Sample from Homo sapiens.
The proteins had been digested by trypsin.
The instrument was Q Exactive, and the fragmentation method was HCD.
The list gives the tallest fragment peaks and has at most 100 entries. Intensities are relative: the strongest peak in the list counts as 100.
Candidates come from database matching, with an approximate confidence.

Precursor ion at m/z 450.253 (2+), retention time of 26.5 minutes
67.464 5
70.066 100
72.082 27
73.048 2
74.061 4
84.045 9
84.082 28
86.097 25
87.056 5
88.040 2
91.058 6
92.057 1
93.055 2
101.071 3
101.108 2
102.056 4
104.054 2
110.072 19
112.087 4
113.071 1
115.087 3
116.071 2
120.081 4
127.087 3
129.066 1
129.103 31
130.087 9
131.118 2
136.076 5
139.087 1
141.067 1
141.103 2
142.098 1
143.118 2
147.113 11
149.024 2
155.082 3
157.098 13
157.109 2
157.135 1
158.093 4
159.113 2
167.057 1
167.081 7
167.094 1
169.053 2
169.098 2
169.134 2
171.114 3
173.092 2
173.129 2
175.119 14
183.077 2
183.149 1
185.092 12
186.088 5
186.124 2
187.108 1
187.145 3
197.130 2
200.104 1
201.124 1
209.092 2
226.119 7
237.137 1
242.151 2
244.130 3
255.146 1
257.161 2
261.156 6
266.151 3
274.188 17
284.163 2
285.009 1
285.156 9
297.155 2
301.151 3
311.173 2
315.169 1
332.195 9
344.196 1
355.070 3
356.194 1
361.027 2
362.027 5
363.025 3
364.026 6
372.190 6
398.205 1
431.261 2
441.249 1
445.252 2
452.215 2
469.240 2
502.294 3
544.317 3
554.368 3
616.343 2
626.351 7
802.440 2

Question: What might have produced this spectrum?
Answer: PSVNAVANK [near certain]

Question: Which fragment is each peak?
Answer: 70.066 P immonium, 72.082 V immonium, 84.082 K-NH3 immonium, 87.056 N immonium, 101.108 K immonium, 129.103 y1-H2O+, 130.087 y1-NH3+, 147.113 y1+, 157.098 a2+, 167.081 b2-H2O+, 185.092 b2+, 242.151 int(AVA), 244.130 y2-NH3+, 261.156 y2+, 266.151 b3-H2O+, 284.163 b3+, 285.156 int(VNA), 301.151 int(SVN), 315.169 y3-NH3+, 332.195 y3+, 356.194 int(NAVA), 372.190 int(SVNA), 398.205 b4+, 431.261 y4+, 441.249 precursor-H2O++, 452.215 b5-NH3+, 469.240 b5+, 502.294 y5+, 616.343 y6+, 802.440 y8+

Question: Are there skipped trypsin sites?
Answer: No missed sites.

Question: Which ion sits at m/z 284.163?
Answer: m/z 284.163, ion b3+, the first 3 residues (PSV), charge 1+.

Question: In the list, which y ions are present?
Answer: y1, y2, y3, y4, y5, y6 and y8.